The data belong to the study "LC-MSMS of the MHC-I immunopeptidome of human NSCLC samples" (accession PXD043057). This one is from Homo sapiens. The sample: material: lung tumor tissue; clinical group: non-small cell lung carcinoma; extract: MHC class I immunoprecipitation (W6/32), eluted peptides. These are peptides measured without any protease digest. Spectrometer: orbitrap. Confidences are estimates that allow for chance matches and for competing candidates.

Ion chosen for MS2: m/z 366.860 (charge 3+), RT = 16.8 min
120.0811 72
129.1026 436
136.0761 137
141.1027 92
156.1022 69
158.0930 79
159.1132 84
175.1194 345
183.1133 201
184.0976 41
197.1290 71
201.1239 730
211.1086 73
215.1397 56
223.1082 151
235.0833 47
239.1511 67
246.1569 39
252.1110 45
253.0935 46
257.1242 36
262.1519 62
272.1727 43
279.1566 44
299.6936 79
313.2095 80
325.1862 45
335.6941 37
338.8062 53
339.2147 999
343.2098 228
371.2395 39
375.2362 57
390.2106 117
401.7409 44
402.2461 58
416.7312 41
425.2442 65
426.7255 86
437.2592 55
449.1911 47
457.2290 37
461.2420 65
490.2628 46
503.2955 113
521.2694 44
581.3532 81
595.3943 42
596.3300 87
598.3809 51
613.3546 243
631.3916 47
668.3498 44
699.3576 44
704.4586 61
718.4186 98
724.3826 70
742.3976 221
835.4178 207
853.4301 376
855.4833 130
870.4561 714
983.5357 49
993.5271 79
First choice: DLQENRPAR
Estimated probability: 99%
Elemental formula: C44H75N17O16
Bond coverage: 7 of 8
Source protein: NUAK family SNF1-like kinase 1 (NUAK1, O60285)
Taxon: Homo sapiens
Order taken from the database: N5-R6
Fragment assignments:
ion	m/z
y1+ +R	175.1194
y2+ +A	246.1569
y3+ +P	343.2098
y5+ +NR	613.3546
y6+ +E	742.3976
y7+ +Q	870.4561
y8+ +L	983.5357
y1-NH3+	158.0930
y5-NH3+	596.3300
y6-H2O+	724.3826
y7-H2O++	426.7255
b2-H2O+	211.1086
a2+	201.1239